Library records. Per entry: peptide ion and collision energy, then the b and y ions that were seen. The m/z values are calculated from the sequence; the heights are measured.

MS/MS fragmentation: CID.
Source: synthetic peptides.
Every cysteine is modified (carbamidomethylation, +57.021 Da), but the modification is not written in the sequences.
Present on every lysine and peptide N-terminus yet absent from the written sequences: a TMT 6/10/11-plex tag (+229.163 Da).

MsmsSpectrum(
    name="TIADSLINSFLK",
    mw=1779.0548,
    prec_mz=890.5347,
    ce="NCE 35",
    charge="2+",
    masses=[331.218, 376.276, 444.302, 489.360, 515.339, 532.339, 630.366, 636.428, 717.398, 723.460, 830.482, 837.503, 943.566, 950.587, 1057.609, 1063.671, 1144.641, 1150.703, 1265.730, 1291.710, 1336.767, 1404.794, 1449.851],
    heights=[10.0, 21.0, 12.0, 14.0, 13.0, 2.0, 96.0, 12.0, 17.0, 19.0, 30.0, 39.0, 28.0, 29.0, 15.0, 12.0, 8.0, 100.0, 22.0, 8.0, 26.0, 18.0, 15.0],
    label=["b1+", "y1+", "b2+", "y2+", "b3+", "y7++", "b4+", "y3+", "b5+", "y4+", "b6+", "y5+", "b7+", "y6+", "b8+", "y7+", "b9+", "y8+", "y9+", "b10+", "y10+", "b11+", "y11+"]
)

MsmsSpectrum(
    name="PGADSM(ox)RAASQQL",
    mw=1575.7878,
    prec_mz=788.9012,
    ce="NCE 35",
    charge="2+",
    masses=[570.308, 659.325, 723.354, 1007.494],
    heights=[100.0, 16.7, 50.0, 50.0],
    label=["b4+", "b11++", "b12++", "y9+"]
)

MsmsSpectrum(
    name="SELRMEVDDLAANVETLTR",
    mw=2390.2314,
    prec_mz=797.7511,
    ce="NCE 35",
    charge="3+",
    masses=[317.202, 358.219, 389.251, 423.739, 446.245, 488.260, 490.298, 537.794, 544.309, 559.329, 595.308, 601.822, 619.341, 652.821, 709.363, 715.430, 718.409, 744.882, 773.391, 780.400, 832.452, 837.422, 838.912, 846.471, 886.956, 903.489, 916.962, 951.477, 973.504, 974.527, 975.513, 1002.001, 1038.026, 1058.543, 1087.611, 1109.067, 1202.638, 1304.635, 1317.664, 1416.733, 1417.719],
    heights=[2.0, 4.0, 1.0, 2.0, 14.0, 15.0, 14.0, 3.0, 2.0, 7.0, 100.0, 2.0, 9.0, 91.0, 18.0, 2.0, 8.0, 29.0, 2.0, 19.0, 9.0, 13.0, 2.0, 1.0, 7.0, 15.0, 3.0, 21.0, 31.0, 27.0, 7.0, 7.0, 2.0, 3.0, 50.0, 6.0, 31.0, 2.0, 3.0, 4.0, 4.0],
    label=["b1+", "b4++", "y3+", "b5++", "b2+", "b6++", "y4+", "b7++", "y10++", "b3+", "b8++", "y11++", "y5+", "b9++", "b10++", "b4+", "y6+", "b11++", "y14++", "b12++", "y7+", "b13++", "y15++", "b5+", "b14++", "y8+", "y16++", "b15++", "y17++", "y9+", "b6+", "b16++", "y18++", "b17++", "y10+", "b18++", "y11+", "b9+", "y12+", "y13+", "b10+"]
)

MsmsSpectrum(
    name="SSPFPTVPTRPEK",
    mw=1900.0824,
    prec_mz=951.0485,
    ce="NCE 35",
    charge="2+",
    masses=[317.202, 376.276, 404.234, 501.287, 505.318, 528.324, 602.371, 627.374, 648.355, 650.367, 698.893, 700.909, 745.408, 749.435, 758.472, 763.414, 792.951, 846.456, 859.520, 956.573, 1055.641, 1143.625, 1156.689, 1253.741, 1299.726, 1400.810, 1497.863, 1525.821, 1584.895],
    heights=[14.0, 31.0, 35.0, 2.0, 2.0, 2.0, 44.0, 28.0, 61.0, 13.0, 5.0, 7.0, 3.0, 48.0, 9.0, 68.0, 42.0, 51.0, 4.0, 52.0, 20.0, 2.0, 10.0, 100.0, 18.0, 10.0, 67.0, 20.0, 16.0],
    label=["b1+", "y1+", "b2+", "b3+", "y2+", "y7++", "y3+", "y9++", "b4+", "b10++", "b11++", "y10++", "b5+", "y11++", "y4+", "b12++", "y12++", "b6+", "y5+", "y6+", "y7+", "b9+", "y8+", "y9+", "b10+", "y10+", "y11+", "b12+", "y12+"]
)

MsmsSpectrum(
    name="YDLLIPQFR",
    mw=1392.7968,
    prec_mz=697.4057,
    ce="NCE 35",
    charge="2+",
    masses=[322.187, 393.234, 508.260, 547.299, 621.345, 660.383, 734.429, 773.467, 847.513, 886.551, 1001.578, 1072.624, 1219.692],
    heights=[2.0, 11.0, 93.0, 53.0, 23.0, 19.0, 65.0, 21.0, 97.0, 100.0, 27.0, 7.0, 5.0],
    label=["y2+", "b1+", "b2+", "y4+", "b3+", "y5+", "b4+", "y6+", "b5+", "y7+", "y8+", "b7+", "b8+"]
)

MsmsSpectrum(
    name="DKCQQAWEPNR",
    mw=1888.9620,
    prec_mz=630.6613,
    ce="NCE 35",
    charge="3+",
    masses=[345.197, 351.731, 386.215, 431.746, 495.776, 515.257, 559.805, 595.324, 688.363, 701.337, 702.455, 752.885, 772.374, 773.393, 858.432, 900.432, 1028.491, 1189.640],
    heights=[8.0, 5.0, 32.0, 3.0, 8.0, 4.0, 22.0, 37.0, 26.0, 10.0, 4.0, 100.0, 10.0, 25.0, 14.0, 4.0, 1.0, 2.0],
    label=["b1+", "b2++", "y3+", "b3++", "b4++", "y4+", "b5++", "b6++", "b7++", "y5+", "b2+", "b8++", "y6+", "y10++", "b10++", "y7+", "y8+", "b6+"]
)

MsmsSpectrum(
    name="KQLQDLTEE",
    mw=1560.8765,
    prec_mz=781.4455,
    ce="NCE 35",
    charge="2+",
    masses=[478.818, 536.332, 587.428, 592.874, 643.398, 707.919, 715.487, 828.571, 956.629, 1071.656, 1184.740, 1285.788],
    heights=[9.0, 100.0, 7.0, 37.0, 41.0, 72.0, 5.0, 5.0, 6.0, 7.0, 5.0, 2.0],
    label=["b4++", "b5++", "b1+", "b6++", "b7++", "b8++", "b2+", "b3+", "b4+", "b5+", "b6+", "b7+"]
)

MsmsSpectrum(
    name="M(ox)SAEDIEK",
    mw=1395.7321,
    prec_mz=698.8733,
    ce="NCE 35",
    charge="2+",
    masses=[376.276, 377.206, 464.238, 505.318, 535.275, 618.402, 664.317, 733.429, 779.344, 862.472, 892.428, 933.509, 1020.541, 1021.471],
    heights=[39.0, 13.0, 3.0, 9.0, 6.0, 100.0, 13.0, 18.0, 52.0, 11.0, 12.0, 11.0, 25.0, 26.0],
    label=["y1+", "b1+", "b2+", "y2+", "b3+", "y3+", "b4+", "y4+", "b5+", "y5+", "b6+", "y6+", "y7+", "b7+"]
)

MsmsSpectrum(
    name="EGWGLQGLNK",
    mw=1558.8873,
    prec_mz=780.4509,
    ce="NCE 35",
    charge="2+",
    masses=[359.213, 376.276, 416.234, 490.319, 601.348, 602.314, 603.403, 659.335, 660.424, 772.419, 788.483, 900.478, 901.567, 957.499, 958.588, 1070.583, 1144.668, 1184.626, 1201.689],
    heights=[37.0, 31.0, 25.0, 45.0, 4.0, 53.0, 21.0, 48.0, 100.0, 41.0, 22.0, 68.0, 32.0, 23.0, 82.0, 36.0, 14.0, 37.0, 64.0],
    label=["b1+", "y1+", "b2+", "y2+", "y9++", "b3+", "y3+", "b4+", "y4+", "b5+", "y5+", "b6+", "y6+", "b7+", "y7+", "b8+", "y8+", "b9+", "y9+"]
)